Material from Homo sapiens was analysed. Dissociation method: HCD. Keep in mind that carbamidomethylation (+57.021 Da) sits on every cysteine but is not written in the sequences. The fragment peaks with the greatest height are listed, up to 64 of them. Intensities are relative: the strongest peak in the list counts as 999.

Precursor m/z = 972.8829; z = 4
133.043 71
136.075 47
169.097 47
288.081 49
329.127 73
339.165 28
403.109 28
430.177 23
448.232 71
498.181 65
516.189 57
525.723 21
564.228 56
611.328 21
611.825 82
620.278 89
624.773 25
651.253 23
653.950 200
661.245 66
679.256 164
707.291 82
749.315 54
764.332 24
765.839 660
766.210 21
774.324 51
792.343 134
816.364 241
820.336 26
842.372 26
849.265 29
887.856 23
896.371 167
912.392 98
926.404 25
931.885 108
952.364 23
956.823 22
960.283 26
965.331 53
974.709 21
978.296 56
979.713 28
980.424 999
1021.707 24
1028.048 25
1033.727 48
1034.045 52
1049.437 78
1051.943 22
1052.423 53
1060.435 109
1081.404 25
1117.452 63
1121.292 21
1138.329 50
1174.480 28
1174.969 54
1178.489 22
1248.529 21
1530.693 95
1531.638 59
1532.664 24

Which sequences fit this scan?
1. LDDGDYLCEDGCQNNCPACTPGQAQHYEGDRLC 0.99

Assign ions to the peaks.
immonium C(cam) at 133.043 | immonium Y at 136.075 | int PA at 169.097 | int DDG at 288.081 | int CPA at 329.127 | int DDGD at 403.109 | y3 at 448.232 | b5-18 at 498.181 | b5 at 516.189 | y5 at 620.278 | y10^2+ at 624.773 | y17^3+ at 653.950 | b6-18 at 661.245 | b6 at 679.256 | y18^3+ at 707.291 | y6 at 749.315 | y13^2+ at 765.839 | b7-18 at 774.324 | b7 at 792.343 | y14^2+ at 816.364 | y15-17^2+ at 887.856 | y15^2+ at 896.371 | y7 at 912.392 | y16^2+ at 931.885 | b8 at 952.364 | y25^3+ at 979.713 | y17^2+ at 980.424 | y8 at 1049.437 | y18-17^2+ at 1051.943 | y18^2+ at 1060.435 | b9 at 1081.404 | y19^2+ at 1117.452 | y20^2+ at 1174.480 | y10 at 1248.529 | y13 at 1530.693

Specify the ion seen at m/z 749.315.
The peak at m/z 749.315 comes from y6, that is, the last 6 residues (EGDRLC), charge 1+.